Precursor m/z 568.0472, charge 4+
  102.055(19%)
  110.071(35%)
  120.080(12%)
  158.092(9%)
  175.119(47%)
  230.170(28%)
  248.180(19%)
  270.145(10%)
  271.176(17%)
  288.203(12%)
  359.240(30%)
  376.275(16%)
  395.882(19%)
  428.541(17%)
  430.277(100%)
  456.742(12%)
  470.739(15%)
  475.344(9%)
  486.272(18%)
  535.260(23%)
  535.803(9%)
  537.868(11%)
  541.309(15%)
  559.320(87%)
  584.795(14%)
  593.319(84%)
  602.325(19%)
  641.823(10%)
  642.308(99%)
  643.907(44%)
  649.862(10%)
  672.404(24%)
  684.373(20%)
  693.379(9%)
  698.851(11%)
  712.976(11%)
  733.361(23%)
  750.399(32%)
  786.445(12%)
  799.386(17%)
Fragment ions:
y1 175.12
y2 288.20
y3 359.24
y4 430.28
y5 559.32
y6 672.40
y7 786.45
b5 2+ 470.74
b6 2+ 535.26
b7 2+ 584.80
b8 2+ 642.31
b8 3+ 428.54
b9 2+ 698.85
b11 2+ 799.39
y1-NH3 158.09
y2-NH3 271.18
y5-H2O 541.31
b6-H3PO4 2+ 486.27
b7-H3PO4 2+ 535.80
b8-H3PO4 2+ 593.32
b9-H3PO4 2+ 649.86
b10-H3PO4 2+ 693.38
b10-H2O 2+ 733.36
b11-H3PO4 2+ 750.40
imm. E 102.06
imm. H 110.07
cleaved tag 230.17
Candidate sequences:
  [TMT6plex]-HRS[Phospho]IHEVDISNLEAALR [secure]
Modified residues: a TMT 6/10/11-plex tag on the N-terminus and phosphorylation on S3
Chemical formula: C91[13C]4H159N29[15N]O32P
Calculated mass: 2268.1579 Da
Mass error: +0.8 ppm
Explained intensity: 79%
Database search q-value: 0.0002
Observed mass: 2268.160 Da
Residues the ladder does not order: H1-H5

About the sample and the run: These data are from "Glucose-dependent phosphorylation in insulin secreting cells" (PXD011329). Source organism: Rattus norvegicus. Conditions of this sample: strain: INS-1E; material: cell lysate; medium: Krebs-Ringer bicarbonate HEPES buffer; extract: TiO2 phosphopeptide-enriched; multiplexed conditions: high glucose 16.7 mM and low glucose 2.5 mM at 5, 30 and 60 min. The digestion used trypsin. The experiment used LTQ Orbitrap Elite as its mass spectrometer.